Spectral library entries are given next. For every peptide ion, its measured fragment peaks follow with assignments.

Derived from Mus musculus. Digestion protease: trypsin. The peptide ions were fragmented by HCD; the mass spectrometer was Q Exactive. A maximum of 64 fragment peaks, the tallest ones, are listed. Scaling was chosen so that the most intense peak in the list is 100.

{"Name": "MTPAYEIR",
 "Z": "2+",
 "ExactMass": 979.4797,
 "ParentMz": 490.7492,
 "masses": [70.066,70.070,72.082,84.045,86.097,92.332,98.061,101.072,104.053,112.076,120.081,126.055,129.103,130.087,131.118,133.044,136.076,141.102,143.107,143.118,143.129,147.113,157.061,159.077,160.079,169.097,171.113,175.119,177.103,185.166,187.090,195.113,197.130,205.101,233.096,246.128,246.181,257.096,271.177,274.123,284.197,288.203,332.160,343.235,349.189,374.703,391.236,409.244,417.246,422.279,440.288,461.204,519.332,537.340,580.309,611.279,616.341,651.346,680.348,697.376,707.430,748.400,775.407,810.453],
 "heights": [100,3,33,6,53,3,2,7,22,9,12,3,3,6,23,11,8,33,3,70,3,11,3,3,83,31,56,17,11,3,3,3,2,48,18,9,3,8,3,21,13,28,3,13,10,70,3,6,8,3,34,8,6,96,46,3,3,52,3,15,3,77,3,16],
 "assignment": ["imm(P)","","","imm(E-H2O)","imm(L/I)","","","","imm(M)","","","","","","","","imm(Y)","int PA-CO","","","","","","","","int PA","","y1+","","","","","","a2+","b2+","","","","y2-NH3+","","","y2+","int PAY","","","y6++","","","y3+","","","int PAYE","","","y4+","","","y5+","","","","y6+","",""]}
Conf.: near certain

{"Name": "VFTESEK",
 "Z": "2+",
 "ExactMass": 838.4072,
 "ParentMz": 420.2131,
 "masses": [60.045,70.066,71.086,72.079,72.082,74.061,84.045,84.081,85.102,86.097,87.056,88.040,101.072,102.056,110.072,112.088,115.087,117.067,120.073,120.081,129.066,129.102,130.087,136.076,141.102,147.113,149.024,158.093,175.120,186.124,201.124,203.104,207.114,219.150,225.099,231.098,247.144,249.123,249.160,258.146,276.155,277.155,288.204,296.124,305.160,322.153,361.674,362.176,363.188,384.189,411.706,414.230,434.237,474.215,492.233,501.318,555.280,563.281,593.280,603.259,609.312,722.333,740.348,807.377],
 "heights": [10,23,11,2,100,7,5,12,5,18,1,2,2,5,14,2,2,1,1,54,1,12,8,25,2,13,12,2,14,1,7,1,2,38,5,5,7,1,12,4,2,1,1,1,4,1,2,2,15,2,2,2,2,1,4,1,1,11,26,1,2,2,7,2],
 "assignment": ["imm(S)","","","","imm(V)","imm(T)","imm(E-H2O)","imm(K-NH3)","","","","","","imm(E)","","","","","","imm(F)","","y1-H2O+","y1-NH3+","","","y1+","","","","","","int TE-CO","","a2+","","int TE","b2+","int FT","","y2-H2O+","y2+","","","","","","y6-H2O++","","y3+","","","","","y4-H2O+","y4+","","","","y5+","","","y6-H2O+","y6+",""]}
Conf.: near certain

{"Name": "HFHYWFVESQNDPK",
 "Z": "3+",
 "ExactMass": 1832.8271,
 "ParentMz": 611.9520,
 "masses": [129.103,130.065,136.076,137.711,147.113,159.081,159.092,181.866,201.124,211.144,215.139,216.098,219.150,226.156,244.166,285.134,372.175,386.172,404.183,422.194,437.192,445.170,445.709,459.709,476.195,585.257,688.327,771.339,796.295,817.372,835.105,915.321,916.440,918.410,973.271,1063.501,1296.683],
 "heights": [18,14,38,5,15,5,45,5,8,7,8,7,14,8,100,9,17,16,45,8,8,13,11,16,30,14,30,15,9,43,9,8,38,31,10,13,11],
 "assignment": ["y1-H2O+","","imm(Y)","","y1+","","imm(W)","","","","","int SQ","","y2-H2O+","y2+","b2+","","b5++","b3-H2O+","b3+","","int SQND","","b6++","","b4+","y6+","b5+","","y7+","","","y8+","b6+","","y9+",""]}
Conf.: near certain